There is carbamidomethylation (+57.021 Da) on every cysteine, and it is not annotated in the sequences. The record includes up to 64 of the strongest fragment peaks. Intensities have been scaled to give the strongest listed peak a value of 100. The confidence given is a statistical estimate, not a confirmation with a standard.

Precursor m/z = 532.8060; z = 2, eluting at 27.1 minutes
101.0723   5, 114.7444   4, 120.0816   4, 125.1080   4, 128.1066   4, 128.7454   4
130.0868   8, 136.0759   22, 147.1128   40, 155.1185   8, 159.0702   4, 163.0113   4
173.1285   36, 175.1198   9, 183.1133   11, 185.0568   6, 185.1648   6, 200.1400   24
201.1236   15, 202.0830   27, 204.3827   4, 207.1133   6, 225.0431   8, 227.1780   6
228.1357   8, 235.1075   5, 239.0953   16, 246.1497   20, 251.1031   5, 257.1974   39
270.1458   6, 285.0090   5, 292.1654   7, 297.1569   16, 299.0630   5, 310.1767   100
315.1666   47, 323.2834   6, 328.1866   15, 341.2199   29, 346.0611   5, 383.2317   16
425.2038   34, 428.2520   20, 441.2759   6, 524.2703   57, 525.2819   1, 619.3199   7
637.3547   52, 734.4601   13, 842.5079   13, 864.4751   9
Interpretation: LSNLLVDYK
Estimated confidence: 90%
Mods: none; Chemical formula: C49H81N11O15; Mass error: +5.7 ppm; Intensity explained: 69%; Backbone bonds with an ion: 7 of 8; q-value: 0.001; Protein match: Ribosomal protein L10, putative (ACA1_271380, L8GPQ3); Species: Acanthamoeba castellanii; Precursor neutral mass: 1063.597 Da
Ion assignments: [(130.0868, "y1-NH3"), (136.0759, "imm Y"), (147.1128, "y1"), (173.1285, "a2"), (183.1133, "b2-H2O"), (200.1400, "internal-NL-CO"), (201.1236, "b2"), (202.0830, "internal-SN"), (228.1357, "internal-NL"), (292.1654, "y2-H2O"), (297.1569, "b3-H2O"), (310.1767, "y2"), (315.1666, "b3"), (328.1866, "internal-LVD"), (341.2199, "internal-NLL"), (425.2038, "y3"), (428.2520, "b4"), (524.2703, "y4"), (637.3547, "y5"), (864.4751, "y7")]

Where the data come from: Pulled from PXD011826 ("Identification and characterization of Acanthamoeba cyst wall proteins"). The biological source of the sample is Acanthamoeba castellanii str. Neff. Sample conditions: strain: Neff; material: purified mature cyst walls. Enzymatic digestion was performed using trypsin.